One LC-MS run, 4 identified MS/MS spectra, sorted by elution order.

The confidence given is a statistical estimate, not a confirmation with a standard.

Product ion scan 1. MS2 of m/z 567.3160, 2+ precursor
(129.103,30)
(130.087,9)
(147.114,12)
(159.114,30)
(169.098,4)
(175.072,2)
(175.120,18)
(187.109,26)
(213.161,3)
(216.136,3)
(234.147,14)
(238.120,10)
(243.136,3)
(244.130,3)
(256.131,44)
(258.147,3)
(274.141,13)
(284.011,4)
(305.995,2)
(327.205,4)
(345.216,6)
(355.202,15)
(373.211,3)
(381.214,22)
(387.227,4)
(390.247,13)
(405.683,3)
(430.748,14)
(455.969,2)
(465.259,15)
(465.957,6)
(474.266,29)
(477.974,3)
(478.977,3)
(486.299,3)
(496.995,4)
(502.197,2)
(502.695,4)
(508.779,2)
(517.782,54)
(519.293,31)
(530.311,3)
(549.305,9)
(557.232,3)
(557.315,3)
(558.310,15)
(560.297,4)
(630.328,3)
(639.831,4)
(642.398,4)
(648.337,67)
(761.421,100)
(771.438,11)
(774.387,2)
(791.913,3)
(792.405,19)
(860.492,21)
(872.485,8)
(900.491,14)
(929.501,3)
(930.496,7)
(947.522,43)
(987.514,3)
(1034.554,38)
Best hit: VSSVLEESKR (prob. 99%)
Chemical formula: C47H84N14O18
Monoisotopic mass: 1132.6088 Da
Mass error: +7.6 ppm
Protein match: Thyroid peroxidase (TPO, P07202)
Stretches of unproven order: S8-K9
Fragment ions: 175.120 y1; 390.247 y3; 519.293 y4; 648.337 y5; 761.421 y6; 381.214 y6²⁺; 860.492 y7; 430.748 y7²⁺; 947.522 y8; 474.266 y8²⁺; 1034.554 y9; 517.782 y9²⁺; 187.109 b2; 274.141 b3; 373.211 b4; 486.299 b5; 630.328 y5-H2O; 930.496 y8-NH3; 465.259 y8-H2O²⁺; 508.779 y9-H2O²⁺; 169.098 b2-H2O; 256.131 b3-H2O; 355.202 b4-H2O; 159.114 a2; 345.216 a4; 558.310 precursor-H2O²⁺; 175.072 int(SS); 213.161 int(VL); 216.136 int(SK); 243.136 int(LE); 387.227 int(SSVL)

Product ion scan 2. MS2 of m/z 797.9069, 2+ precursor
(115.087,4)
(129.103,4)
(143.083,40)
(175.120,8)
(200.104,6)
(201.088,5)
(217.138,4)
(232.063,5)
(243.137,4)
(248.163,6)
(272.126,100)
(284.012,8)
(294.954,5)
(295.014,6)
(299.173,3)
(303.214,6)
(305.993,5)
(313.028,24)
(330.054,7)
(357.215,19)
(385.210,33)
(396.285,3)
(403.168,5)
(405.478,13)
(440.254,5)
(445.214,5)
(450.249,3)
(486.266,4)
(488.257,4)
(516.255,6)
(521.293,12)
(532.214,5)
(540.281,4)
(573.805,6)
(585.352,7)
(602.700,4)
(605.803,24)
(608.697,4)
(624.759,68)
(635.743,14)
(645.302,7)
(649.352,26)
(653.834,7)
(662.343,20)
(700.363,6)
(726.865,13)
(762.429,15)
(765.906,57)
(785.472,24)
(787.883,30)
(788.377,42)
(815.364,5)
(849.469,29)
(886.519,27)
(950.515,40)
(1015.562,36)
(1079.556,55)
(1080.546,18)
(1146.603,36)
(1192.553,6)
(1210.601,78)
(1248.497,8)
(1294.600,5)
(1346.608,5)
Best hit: AAEIMETSIQAM(ox)KR (prob. 99%)
Chemical formula: C65H115N19O23S2
Monoisotopic mass: 1593.7855 Da
Mass error: +8.6 ppm
Protein match: Thyroid peroxidase (TPO, P07202)
Stretches of unproven order: none
Fragment ions: 175.120 y1; 303.214 y2; 450.249 y3; 521.293 y4; 649.352 y5; 762.429 y6; 849.469 y7; 950.515 y8; 1079.556 y9; 540.281 y9²⁺; 1210.601 y10; 605.803 y10²⁺; 662.343 y11²⁺; 726.865 y12²⁺; 143.083 b2; 272.126 b3; 385.210 b4; 516.255 b5; 645.302 b6; 585.352 y5-CH4SO; 785.472 y7-CH4SO; 886.519 y8-CH4SO; 1015.562 y9-CH4SO; 1146.603 y10-CH4SO; 573.805 y10-CH4SO²⁺; 653.834 y11-NH3²⁺; 815.364 b8-H2O; 115.087 a2; 357.215 a4; 488.257 a5; 765.906 precursor-CH4SO²⁺; 200.104 int(QA); 201.088 int(AE); 243.137 int(EI); 445.214 int(AEIM)

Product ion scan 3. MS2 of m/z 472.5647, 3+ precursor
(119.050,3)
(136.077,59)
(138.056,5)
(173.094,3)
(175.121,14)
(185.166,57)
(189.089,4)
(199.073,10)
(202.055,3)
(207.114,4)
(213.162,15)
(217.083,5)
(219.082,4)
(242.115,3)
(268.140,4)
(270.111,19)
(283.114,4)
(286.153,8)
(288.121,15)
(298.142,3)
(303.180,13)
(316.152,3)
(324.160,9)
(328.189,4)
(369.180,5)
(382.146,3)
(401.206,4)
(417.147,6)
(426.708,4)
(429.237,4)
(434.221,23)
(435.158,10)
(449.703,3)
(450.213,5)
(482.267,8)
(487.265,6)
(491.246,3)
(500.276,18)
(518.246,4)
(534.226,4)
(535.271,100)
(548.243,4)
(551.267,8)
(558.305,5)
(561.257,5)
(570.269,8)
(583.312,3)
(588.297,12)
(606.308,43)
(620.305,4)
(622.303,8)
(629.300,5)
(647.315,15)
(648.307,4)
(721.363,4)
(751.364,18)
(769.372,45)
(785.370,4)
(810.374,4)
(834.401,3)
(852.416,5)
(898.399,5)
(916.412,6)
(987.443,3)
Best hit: LVDTAM(ox)YATMQR (prob. 99%)
Chemical formula: C59H98N16O20S2
Monoisotopic mass: 1414.6585 Da
Mass error: +9.7 ppm
Protein match: Thyroid peroxidase (TPO, P07202)
Stretches of unproven order: L1-V2
Fragment ions: 175.121 y1; 303.180 y2; 434.221 y3; 535.271 y4; 268.140 y4²⁺; 606.308 y5; 769.372 y6; 916.412 y7; 987.443 y8; 213.162 b2; 328.189 b3; 429.237 b4; 500.276 b5; 647.315 b6; 810.374 b7; 286.153 y2-NH3; 518.246 y4-NH3; 588.297 y5-H2O; 751.364 y6-H2O; 852.416 y7-CH4SO; 898.399 y7-H2O; 449.703 y7-H2O²⁺; 482.267 b5-H2O; 583.312 b6-CH4SO; 629.300 b6-H2O; 185.166 a2; 173.094 int(TA); 189.089 int(DT-CO); 199.073 int(DT-H2O); 217.083 int(DT); 219.082 int(AM(ox)); 270.111 int(DTA-H2O); 288.121 int(DTA); 298.142 int(VDT-H2O); 316.152 int(VDT); 382.146 int(AM(ox)Y); 435.158 int(DTAM(ox)); 136.077 Imm-Y

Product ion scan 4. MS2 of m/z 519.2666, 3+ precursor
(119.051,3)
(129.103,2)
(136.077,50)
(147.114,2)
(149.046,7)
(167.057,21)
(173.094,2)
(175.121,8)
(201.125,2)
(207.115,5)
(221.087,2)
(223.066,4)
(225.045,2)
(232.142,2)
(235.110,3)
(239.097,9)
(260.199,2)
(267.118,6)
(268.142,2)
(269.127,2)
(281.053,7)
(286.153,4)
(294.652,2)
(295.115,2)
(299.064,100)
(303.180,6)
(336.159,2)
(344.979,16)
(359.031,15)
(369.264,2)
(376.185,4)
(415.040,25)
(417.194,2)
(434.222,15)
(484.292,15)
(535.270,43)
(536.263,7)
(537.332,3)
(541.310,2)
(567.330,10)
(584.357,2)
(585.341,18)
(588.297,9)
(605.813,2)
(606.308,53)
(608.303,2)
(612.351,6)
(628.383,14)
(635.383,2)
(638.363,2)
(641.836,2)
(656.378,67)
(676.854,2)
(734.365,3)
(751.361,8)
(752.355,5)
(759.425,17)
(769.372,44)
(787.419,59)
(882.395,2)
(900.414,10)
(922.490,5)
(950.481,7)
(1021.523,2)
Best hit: RLVDTAMYATMQR (prob. 99%)
Chemical formula: C65H110N20O20S2
Monoisotopic mass: 1554.7647 Da
Mass error: +8.5 ppm
Protein match: Thyroid peroxidase (TPO, P07202)
Stretches of unproven order: R1-V3
Fragment ions: 175.121 y1; 303.180 y2; 434.222 y3; 535.270 y4; 268.142 y4²⁺; 606.308 y5; 769.372 y6; 900.414 y7; 369.264 b3; 484.292 b4; 585.341 b5; 656.378 b6; 787.419 b7; 950.481 b8; 1021.523 b9; 286.153 y2-NH3; 417.194 y3-NH3; 588.297 y5-H2O; 294.652 y5-H2O²⁺; 751.361 y6-H2O; 376.185 y6-H2O²⁺; 567.330 b5-H2O; 638.363 b6-H2O; 628.383 a6; 759.425 a7; 922.490 a8; 173.094 int(TA); 207.115 int(YA-CO); 235.110 int(YA); 267.118 int(MY-CO); 295.115 int(MY); 336.159 int(YAT); 136.077 Imm-Y

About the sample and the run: Sampled organism(s): Homo sapiens. Protease for the digest: trypsin. MS/MS fragmentation: HCD.